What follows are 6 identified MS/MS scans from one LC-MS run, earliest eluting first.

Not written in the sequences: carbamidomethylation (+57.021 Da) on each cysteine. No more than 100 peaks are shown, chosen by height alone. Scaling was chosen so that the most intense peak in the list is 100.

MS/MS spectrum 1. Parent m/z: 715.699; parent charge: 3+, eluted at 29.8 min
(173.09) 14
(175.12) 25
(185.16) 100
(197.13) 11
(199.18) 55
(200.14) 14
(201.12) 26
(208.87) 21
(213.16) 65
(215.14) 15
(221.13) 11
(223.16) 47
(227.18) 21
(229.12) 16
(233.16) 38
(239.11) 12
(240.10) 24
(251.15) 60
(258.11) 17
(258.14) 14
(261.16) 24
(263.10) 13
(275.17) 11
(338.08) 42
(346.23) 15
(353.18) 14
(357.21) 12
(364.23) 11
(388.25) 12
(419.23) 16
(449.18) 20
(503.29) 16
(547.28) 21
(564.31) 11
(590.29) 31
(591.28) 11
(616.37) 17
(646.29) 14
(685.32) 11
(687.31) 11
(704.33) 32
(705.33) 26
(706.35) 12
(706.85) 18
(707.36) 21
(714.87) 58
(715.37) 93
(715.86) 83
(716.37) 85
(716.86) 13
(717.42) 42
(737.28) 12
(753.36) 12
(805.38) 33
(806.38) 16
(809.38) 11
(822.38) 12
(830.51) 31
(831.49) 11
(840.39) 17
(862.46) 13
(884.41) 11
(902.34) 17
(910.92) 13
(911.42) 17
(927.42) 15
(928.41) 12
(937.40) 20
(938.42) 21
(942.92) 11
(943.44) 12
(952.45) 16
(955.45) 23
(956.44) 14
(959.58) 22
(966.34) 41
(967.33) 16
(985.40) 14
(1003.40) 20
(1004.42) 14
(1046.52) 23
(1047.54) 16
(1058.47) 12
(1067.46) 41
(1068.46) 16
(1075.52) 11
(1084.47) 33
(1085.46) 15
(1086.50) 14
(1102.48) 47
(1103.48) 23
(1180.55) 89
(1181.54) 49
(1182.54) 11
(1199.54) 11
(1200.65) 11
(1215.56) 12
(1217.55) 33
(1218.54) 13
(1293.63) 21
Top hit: EQLDQATSANQQLTLDIQK as its M+1 isotope (prob. 90%)
PTMs: none | Share of listed intensity explained: 14% | Backbone bonds with an ion: 10 of 18 | Source protein: Rootletin-like coiled-coil domain-containing protein (pdam_00009995, A0A3M6V0K0) | Residues the ladder does not order: E1-Q2, L3-A6, T7-A9, Q18-K19
Peak assignments:
mz,ion
240.10,b2-H2O+
258.11,b2+
258.14,y2-NH3+
275.17,y2+
353.18,b3-H2O+
388.25,y3+
503.29,y4+
616.37,y5+
685.32,b6+
715.37,precursor+++
717.42,y6+
830.51,y7+
927.42,b9-NH3+
1058.47,b10+
1200.65,y10+

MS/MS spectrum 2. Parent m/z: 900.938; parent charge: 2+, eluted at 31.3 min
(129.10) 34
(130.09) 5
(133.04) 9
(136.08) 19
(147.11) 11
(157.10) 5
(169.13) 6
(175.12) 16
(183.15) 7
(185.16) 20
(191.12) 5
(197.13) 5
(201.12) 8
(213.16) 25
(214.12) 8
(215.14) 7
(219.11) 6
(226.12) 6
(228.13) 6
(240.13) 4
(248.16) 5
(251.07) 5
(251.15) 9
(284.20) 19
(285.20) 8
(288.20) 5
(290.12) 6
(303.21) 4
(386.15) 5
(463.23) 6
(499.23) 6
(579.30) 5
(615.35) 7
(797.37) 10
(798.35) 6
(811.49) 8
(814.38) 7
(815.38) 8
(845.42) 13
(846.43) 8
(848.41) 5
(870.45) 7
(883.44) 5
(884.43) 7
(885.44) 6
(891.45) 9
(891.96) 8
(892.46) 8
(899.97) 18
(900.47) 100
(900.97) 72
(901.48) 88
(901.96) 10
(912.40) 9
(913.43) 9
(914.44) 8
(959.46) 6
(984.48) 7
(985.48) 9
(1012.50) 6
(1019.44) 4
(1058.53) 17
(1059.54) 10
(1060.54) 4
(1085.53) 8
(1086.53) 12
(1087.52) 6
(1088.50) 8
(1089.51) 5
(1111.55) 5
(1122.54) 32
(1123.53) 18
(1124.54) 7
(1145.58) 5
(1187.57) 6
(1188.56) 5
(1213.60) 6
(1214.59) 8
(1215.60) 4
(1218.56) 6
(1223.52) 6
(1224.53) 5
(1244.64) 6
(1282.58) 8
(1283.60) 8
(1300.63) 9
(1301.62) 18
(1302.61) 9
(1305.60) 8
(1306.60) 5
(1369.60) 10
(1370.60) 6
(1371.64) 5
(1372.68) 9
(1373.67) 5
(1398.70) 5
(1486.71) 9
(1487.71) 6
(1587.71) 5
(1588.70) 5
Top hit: IVAFSCPLDAM(+15.99)TTETK as its M+1 isotope (prob. 99%)
PTMs: oxidation on M11 | Share of listed intensity explained: 29% | Backbone bonds with an ion: 10 of 15 | Residues the ladder does not order: I1-V2, P7-L8, A10-M11, T12-E14
Peak assignments:
mz,ion
129.10,y1-H2O+
130.09,y1-NH3+
133.04,C(cam) immonium
147.11,y1+
185.16,a2+
213.16,b2+
248.16,y2+
284.20,b3+
579.30,y5+
797.37,y7+
870.45,b8-H2O+
912.40,y8+
985.48,b9-H2O+
1058.53,y10-CH4SO+
1059.54,y10-CH4SO+ isotope
1060.54,y10-CH4SO+ 2nd isotope
1122.54,y10+
1123.53,y10+ isotope
1124.54,y10+ 2nd isotope
1218.56,y11-CH4SO+
1282.58,y11+
1305.60,y12-CH4SO+
1306.60,y12-CH4SO+ isotope
1369.60,y12+
1370.60,y12+ isotope
1587.71,y14+
1588.70,y14+ isotope

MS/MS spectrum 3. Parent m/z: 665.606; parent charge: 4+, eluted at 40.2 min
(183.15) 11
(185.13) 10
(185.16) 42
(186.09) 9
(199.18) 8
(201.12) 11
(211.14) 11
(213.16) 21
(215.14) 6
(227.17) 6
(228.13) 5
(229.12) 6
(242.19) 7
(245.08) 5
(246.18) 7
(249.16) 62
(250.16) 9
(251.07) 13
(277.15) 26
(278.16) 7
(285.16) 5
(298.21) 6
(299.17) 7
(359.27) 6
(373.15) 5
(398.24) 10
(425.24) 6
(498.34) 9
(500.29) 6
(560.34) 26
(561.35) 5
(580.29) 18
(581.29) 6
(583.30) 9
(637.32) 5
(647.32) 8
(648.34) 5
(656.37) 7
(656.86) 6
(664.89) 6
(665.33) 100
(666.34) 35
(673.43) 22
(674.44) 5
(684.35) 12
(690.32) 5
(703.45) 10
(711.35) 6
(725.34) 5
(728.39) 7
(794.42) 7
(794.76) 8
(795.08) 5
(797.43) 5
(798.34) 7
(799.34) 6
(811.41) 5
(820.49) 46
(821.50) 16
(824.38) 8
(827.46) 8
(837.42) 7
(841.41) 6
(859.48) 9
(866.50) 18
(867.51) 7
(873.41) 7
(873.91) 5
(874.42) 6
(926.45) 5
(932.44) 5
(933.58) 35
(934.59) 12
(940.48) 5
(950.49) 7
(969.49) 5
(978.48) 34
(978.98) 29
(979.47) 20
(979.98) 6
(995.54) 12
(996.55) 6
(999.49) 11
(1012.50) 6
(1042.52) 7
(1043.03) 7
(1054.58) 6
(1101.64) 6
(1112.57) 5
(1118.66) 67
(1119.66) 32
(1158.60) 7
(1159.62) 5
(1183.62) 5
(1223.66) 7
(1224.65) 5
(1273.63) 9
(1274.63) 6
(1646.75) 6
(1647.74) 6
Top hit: YLLAIKPLVDEEDYEYTKDLVK as its M+2 isotope (prob. 99%)
PTMs: none | Share of listed intensity explained: 28% | Backbone bonds with an ion: 11 of 21 | Residues the ladder does not order: Y1-L2, L3-I5, P7-L8, D10-E12, Y16-D19, V21-K22
Peak assignments:
mz,ion
246.18,y2+
249.16,a2+
250.16,a2+ isotope
277.15,b2+
278.16,b2+ isotope
298.21,internal-LLA
359.27,y3+
425.24,y7-NH3++
637.32,y10++
794.42,y20+++
794.76,y20+++ isotope
795.08,y20+++ 2nd isotope
866.50,y7+
873.41,y14++
873.91,y14++ isotope
978.48,y16++
978.98,y16++ isotope
979.47,y16++ 2nd isotope
979.98,y16++ 3rd isotope
995.54,y8+
996.55,y8+ isotope
1042.52,y17++
1043.03,y17++ isotope
1158.60,y9+
1159.62,y9+ isotope
1273.63,y10+
1274.63,y10+ isotope
1646.75,y13+
1647.74,y13+ isotope

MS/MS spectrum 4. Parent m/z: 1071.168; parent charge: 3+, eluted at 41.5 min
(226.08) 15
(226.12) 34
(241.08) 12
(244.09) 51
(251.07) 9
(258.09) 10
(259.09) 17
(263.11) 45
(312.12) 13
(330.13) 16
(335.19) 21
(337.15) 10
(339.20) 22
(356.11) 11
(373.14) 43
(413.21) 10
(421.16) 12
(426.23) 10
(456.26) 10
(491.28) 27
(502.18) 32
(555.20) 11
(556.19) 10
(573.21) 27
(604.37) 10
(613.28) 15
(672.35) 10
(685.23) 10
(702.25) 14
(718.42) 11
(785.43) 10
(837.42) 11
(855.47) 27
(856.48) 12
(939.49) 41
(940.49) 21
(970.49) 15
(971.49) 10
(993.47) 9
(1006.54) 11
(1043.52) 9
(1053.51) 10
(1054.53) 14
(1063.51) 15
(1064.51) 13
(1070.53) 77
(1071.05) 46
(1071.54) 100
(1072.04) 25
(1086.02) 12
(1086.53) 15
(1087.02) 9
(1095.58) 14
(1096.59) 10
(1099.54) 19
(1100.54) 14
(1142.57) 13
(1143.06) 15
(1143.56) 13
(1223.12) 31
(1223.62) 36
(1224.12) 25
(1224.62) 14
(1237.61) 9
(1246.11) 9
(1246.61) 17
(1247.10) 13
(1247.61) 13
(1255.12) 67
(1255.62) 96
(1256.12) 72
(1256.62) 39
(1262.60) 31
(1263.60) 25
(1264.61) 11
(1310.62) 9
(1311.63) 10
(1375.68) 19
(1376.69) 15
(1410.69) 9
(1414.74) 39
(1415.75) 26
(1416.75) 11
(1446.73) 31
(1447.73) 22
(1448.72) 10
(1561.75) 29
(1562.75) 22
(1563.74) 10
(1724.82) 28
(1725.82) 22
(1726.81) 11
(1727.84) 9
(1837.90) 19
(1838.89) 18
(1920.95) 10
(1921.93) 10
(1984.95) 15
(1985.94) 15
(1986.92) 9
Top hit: NEEEAEPQLSVM(+15.99)LYDALYEDHNIGVSTK as its M+1 isotope (prob. 99%)
PTMs: oxidation on M12 | Share of listed intensity explained: 62% | Backbone bonds with an ion: 21 of 27 | Source protein: Aminotransferase class V domain-containing protein (pdam_00012627, A0A3M6UCN8) | Residues the ladder does not order: N1-E2, P7-Q8, S10-V11, G24-V25, S26-K28
Peak assignments:
mz,ion
226.08,b2-H2O+
226.12,internal-PQ
241.08,internal-EE-H2O
244.09,b2+
259.09,internal-EE
312.12,internal-EEA-H2O
330.13,internal-EEA
335.19,y3+
339.20,internal-PQL
356.11,b3-NH3+
373.14,b3+
426.23,internal-PQLS
491.28,y5+
502.18,b4+
555.20,b5-H2O+
556.19,b5-NH3+
573.21,b5+
604.37,y6+
685.23,b6-NH3+
702.25,b6+
718.42,y7+
855.47,y8+
856.48,y8+ isotope
970.49,y9+
971.49,y9+ isotope
1086.02,y19++
1086.53,y19++ isotope
1087.02,y19++ 2nd isotope
1099.54,y10+
1100.54,y10+ isotope
1142.57,y20++
1223.12,y22-CH4SO++
1223.62,y22-CH4SO++ isotope
1224.12,y22-CH4SO++ 2nd isotope
1224.62,y22-CH4SO++ 3rd isotope
1246.61,y22-NH3++
1255.12,y22++
1255.62,y22++ isotope
1256.12,y22++ 2nd isotope
1256.62,y22++ 3rd isotope
1262.60,y11+
1263.60,y11+ isotope
1264.61,y11+ 2nd isotope
1310.62,y23-H2O++
1375.68,y12+
1376.69,y12+ isotope
1410.69,y25-H2O++
1446.73,y13+
1447.73,y13+ isotope
1448.72,y13+ 2nd isotope
1561.75,y14+
1562.75,y14+ isotope
1724.82,y15+
1725.82,y15+ isotope
1837.90,y16+
1984.95,y17+
1985.94,y17+ isotope

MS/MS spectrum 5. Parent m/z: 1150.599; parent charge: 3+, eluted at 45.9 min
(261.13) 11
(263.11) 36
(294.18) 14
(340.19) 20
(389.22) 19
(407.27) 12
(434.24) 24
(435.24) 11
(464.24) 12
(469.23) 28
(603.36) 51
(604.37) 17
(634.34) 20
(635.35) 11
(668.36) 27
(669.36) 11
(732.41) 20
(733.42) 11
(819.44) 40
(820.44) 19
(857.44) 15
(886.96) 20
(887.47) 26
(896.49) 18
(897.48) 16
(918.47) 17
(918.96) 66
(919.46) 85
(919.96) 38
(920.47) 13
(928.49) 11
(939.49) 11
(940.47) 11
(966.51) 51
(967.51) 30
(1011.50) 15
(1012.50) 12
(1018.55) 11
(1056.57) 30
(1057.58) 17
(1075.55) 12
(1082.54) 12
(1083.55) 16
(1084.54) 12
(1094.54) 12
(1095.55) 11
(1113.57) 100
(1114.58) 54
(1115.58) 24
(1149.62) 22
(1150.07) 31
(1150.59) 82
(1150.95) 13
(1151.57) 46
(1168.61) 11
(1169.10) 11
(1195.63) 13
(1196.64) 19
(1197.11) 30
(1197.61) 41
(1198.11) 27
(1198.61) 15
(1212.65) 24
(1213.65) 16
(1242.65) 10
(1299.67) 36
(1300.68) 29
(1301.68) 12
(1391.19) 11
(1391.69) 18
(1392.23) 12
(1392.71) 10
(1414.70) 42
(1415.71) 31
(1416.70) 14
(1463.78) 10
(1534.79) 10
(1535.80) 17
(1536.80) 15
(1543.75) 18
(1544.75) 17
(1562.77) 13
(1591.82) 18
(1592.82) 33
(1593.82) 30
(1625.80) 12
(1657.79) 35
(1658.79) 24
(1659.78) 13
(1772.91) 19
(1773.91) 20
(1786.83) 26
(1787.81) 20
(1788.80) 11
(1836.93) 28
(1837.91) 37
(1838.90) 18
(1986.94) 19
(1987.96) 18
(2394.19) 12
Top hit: KAPEIEPYKPPVISLENEDSVFFSEPFAIR as its M+1 isotope (prob. 99%)
PTMs: none | Share of listed intensity explained: 51% | Backbone bonds with an ion: 15 of 29 | Source protein: Calnexin (pdam_00007231, A0A3M6US49) | Residues the ladder does not order: K1-E6, P7-Y8, P10-I13, S14-L15, P26-R30
Peak assignments:
mz,ion
294.18,internal-PPV
340.19,internal-PEI
389.22,internal-PYK
407.27,internal-PPVI
469.23,internal-PEIE
603.36,y5+
604.37,y5+ isotope
668.36,b6+
669.36,b6+ isotope
732.41,y6+
733.42,y6+ isotope
819.44,y7+
820.44,y7+ isotope
896.49,b16++
928.49,b8+
966.51,y8+
967.51,y8+ isotope
1056.57,b9+
1057.58,b9+ isotope
1075.55,b19++
1113.57,y9+
1114.58,y9+ isotope
1115.58,y9+ 2nd isotope
1168.61,b21++
1169.10,b21++ isotope
1195.63,y10-NH3+
1196.64,y10-NH3+ isotope
1197.11,y21++
1197.61,y21++ isotope
1198.11,y21++ 2nd isotope
1198.61,y21++ 3rd isotope
1212.65,y10+
1213.65,y10+ isotope
1299.67,y11+
1300.68,y11+ isotope
1301.68,y11+ 2nd isotope
1414.70,y12+
1415.71,y12+ isotope
1416.70,y12+ 2nd isotope
1543.75,y13+
1544.75,y13+ isotope
1657.79,y14+
1658.79,y14+ isotope
1659.78,y14+ 2nd isotope
1786.83,y15+
1986.94,y17+
1987.96,y17+ isotope

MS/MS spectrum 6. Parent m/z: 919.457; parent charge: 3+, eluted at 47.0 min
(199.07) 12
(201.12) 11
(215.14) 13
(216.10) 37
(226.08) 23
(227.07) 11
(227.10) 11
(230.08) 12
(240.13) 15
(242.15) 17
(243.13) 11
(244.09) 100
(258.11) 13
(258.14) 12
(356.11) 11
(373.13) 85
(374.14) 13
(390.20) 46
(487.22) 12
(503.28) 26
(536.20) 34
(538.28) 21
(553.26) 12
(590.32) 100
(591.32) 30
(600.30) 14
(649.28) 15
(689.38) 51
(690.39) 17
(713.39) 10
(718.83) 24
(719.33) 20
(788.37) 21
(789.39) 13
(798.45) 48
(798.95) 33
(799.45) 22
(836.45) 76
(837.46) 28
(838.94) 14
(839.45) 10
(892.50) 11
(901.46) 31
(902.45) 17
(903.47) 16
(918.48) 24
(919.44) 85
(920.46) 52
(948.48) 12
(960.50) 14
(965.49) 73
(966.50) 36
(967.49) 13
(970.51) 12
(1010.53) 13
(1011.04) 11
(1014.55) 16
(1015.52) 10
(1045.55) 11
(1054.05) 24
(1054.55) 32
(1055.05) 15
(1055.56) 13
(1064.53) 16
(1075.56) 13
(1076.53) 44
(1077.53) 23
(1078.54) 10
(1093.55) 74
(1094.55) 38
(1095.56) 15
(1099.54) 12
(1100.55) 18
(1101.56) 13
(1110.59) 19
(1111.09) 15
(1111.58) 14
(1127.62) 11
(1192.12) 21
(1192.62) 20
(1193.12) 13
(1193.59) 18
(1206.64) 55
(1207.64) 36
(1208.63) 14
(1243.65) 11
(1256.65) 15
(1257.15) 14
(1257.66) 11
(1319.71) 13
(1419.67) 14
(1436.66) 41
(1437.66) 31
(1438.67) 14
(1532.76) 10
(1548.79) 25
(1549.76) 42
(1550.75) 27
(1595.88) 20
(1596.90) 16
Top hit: NEEYLSTLEKNDIIQEFVSLNEK as its M+1 isotope (prob. 99%)
PTMs: none | Share of listed intensity explained: 68% | Backbone bonds with an ion: 17 of 22 | Residues the ladder does not order: N1-E2, T7-L8, N11-D12, N21-K23
Peak assignments:
mz,ion
201.12,internal-LS
215.14,internal-TL
216.10,a2+
226.08,b2-H2O+
227.07,b2-NH3+
230.08,internal-ND
242.15,internal-IQ
243.13,internal-LE
244.09,b2+
258.14,y2-H2O+
356.11,b3-NH3+
373.13,b3+
374.14,b3+ isotope
390.20,y3+
487.22,internal-EKND
503.28,y4+
536.20,b4+
538.28,y9-H2O++
590.32,y5+
591.32,y5+ isotope
649.28,b5+
689.38,y6+
690.39,y6+ isotope
718.83,b12++
719.33,b12++ isotope
836.45,y7+
837.46,y7+ isotope
838.94,y14++
839.45,y14++ isotope
903.47,y15++
965.49,y8+
966.50,y8+ isotope
967.49,y8+ 2nd isotope
1010.53,y17++
1011.04,y17++ isotope
1045.55,y18-NH3++
1054.05,y18++
1054.55,y18++ isotope
1055.05,y18++ 2nd isotope
1076.53,y9-NH3+
1077.53,y9-NH3+ isotope
1078.54,y9-NH3+ 2nd isotope
1093.55,y9+
1094.55,y9+ isotope
1095.56,y9+ 2nd isotope
1110.59,y19++
1111.09,y19++ isotope
1192.12,y20++
1192.62,y20++ isotope
1193.12,y20++ 2nd isotope
1206.64,y10+
1207.64,y10+ isotope
1256.65,y21++
1257.15,y21++ isotope
1257.66,y21++ 2nd isotope
1319.71,y11+
1436.66,b12+
1437.66,b12+ isotope
1438.67,b12+ 2nd isotope
1548.79,y13+

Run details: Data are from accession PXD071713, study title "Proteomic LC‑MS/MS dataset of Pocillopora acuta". The sample was obtained from Pocillopora acuta. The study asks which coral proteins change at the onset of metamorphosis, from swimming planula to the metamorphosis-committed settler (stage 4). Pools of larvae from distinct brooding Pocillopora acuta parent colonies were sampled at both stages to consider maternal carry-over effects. Recorded for this sample: material: whole larvae (pool of 10); time: planula larva. Digestion protease: trypsin. Setup: Q Exactive HF, HCD.